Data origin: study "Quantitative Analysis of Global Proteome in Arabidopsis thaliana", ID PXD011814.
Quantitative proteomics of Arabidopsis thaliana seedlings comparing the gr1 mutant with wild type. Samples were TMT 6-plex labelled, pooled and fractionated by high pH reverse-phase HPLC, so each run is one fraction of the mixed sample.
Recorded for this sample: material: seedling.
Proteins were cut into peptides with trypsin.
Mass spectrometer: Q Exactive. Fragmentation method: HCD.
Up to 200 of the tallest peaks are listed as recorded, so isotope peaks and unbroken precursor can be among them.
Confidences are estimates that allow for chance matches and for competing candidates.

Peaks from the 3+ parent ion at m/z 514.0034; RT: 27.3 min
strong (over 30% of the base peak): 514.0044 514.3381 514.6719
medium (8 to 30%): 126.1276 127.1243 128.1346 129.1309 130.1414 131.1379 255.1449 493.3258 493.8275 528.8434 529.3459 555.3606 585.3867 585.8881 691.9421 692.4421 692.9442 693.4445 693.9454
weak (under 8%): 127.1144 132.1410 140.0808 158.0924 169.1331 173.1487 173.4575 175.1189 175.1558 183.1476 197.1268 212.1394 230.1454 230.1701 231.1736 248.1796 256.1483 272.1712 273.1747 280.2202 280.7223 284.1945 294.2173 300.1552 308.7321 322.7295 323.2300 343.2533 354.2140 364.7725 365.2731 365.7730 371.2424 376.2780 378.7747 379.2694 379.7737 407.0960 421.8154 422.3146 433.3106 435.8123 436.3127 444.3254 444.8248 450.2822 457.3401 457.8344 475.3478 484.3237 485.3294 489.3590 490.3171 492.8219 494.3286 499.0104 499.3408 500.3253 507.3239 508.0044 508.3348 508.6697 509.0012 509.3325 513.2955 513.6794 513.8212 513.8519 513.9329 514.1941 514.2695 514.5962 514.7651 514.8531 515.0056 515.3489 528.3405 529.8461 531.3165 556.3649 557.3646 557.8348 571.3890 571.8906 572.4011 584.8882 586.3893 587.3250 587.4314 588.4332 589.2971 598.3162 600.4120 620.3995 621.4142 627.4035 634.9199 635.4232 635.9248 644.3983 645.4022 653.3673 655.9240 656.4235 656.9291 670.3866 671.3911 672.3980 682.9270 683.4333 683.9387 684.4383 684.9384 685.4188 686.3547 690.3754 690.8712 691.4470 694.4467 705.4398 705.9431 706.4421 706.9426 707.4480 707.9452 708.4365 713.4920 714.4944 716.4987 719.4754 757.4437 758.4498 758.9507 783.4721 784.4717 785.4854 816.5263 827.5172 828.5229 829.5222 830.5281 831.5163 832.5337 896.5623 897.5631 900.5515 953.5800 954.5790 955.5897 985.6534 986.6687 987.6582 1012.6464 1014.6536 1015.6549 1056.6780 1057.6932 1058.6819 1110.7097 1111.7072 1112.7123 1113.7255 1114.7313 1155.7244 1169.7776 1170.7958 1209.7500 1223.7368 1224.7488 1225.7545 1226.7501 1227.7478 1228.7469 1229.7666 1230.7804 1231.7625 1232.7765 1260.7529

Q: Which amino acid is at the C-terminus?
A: Arginine [R].

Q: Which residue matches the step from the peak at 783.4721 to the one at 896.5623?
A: Subtraction gives 113.0902, which matches the residue mass of leucine or isoleucine (L/I) (113.0841).

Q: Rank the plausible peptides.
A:
1. (tmt)-K(tmt)GLLDAIVPR 99%

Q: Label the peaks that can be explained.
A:
- y1, 175.12
- y2, 272.17
- y3, 371.24
- y4, 484.32
- y5, 555.36
- y6, 670.39
- y7, 783.47
- y8, 896.56
- y9, 953.58
- b1, 587.43
- b1^2+, 294.22
- b2^2+, 322.73
- b3^2+, 379.27
- b4^2+, 435.81
- b5, 985.65
- b5^2+, 493.33
- b6, 1056.68
- b6^2+, 528.84
- b7, 1169.78
- b7^2+, 585.39
- b8^2+, 634.92
- y1-17, 158.09
- y2-17, 255.14
- y3-17, 354.21
- y6-17, 653.37
- p-18^3+, 508.00
- p-17^3+, 508.33
- p^3+, 514.00
- int VP-28, 169.13
- int VP, 197.13
- int GLL, 284.19
- int LDA, 300.16
- cleaved tag, 230.17
- tag reporter, 126.13
- tag reporter, 127.12
- tag reporter, 128.13
- tag reporter, 129.13
- tag reporter, 130.14
- tag reporter, 131.14
- tag reporter isotope, 132.14
- cleaved tag isotope, 231.17
- y2-17 isotope, 256.15
- y2 isotope, 273.17
- b2^2+ isotope, 323.23
- b3^2+ isotope, 379.77
- b4^2+ isotope, 436.31
- y4 isotope, 485.33
- b5^2+ isotope, 493.83
- b5^2+ 2nd isotope, 494.33
- p-17^3+ isotope, 508.67
- p-17^3+ 2nd isotope, 509.00
- p-17^3+ 3rd isotope, 509.33
- p^3+ isotope, 514.34
- p^3+ 2nd isotope, 514.67
- p^3+ 3rd isotope, 515.01
- b6^2+ isotope, 529.35
- b6^2+ 2nd isotope, 529.85
- y5 isotope, 556.36
- y5 2nd isotope, 557.36
- b7^2+ isotope, 585.89
- b7^2+ 2nd isotope, 586.39
- b8^2+ isotope, 635.42
- b8^2+ 2nd isotope, 635.92
- y6 isotope, 671.39
- y6 2nd isotope, 672.40
- y7 isotope, 784.47
- y8 isotope, 897.56
- y9 isotope, 954.58
- y9 2nd isotope, 955.59

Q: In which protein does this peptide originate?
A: Acetyl-coenzyme A carboxylase carboxyl transferase subunit beta, chloroplastic (accD, P56765), residues 457 to 466.

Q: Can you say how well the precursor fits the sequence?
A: Calculated m/z 514.0044 implies an error of -2.0 ppm.

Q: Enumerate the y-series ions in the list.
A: y1, y2, y3, y4, y5, y6, y7, y8 and y9.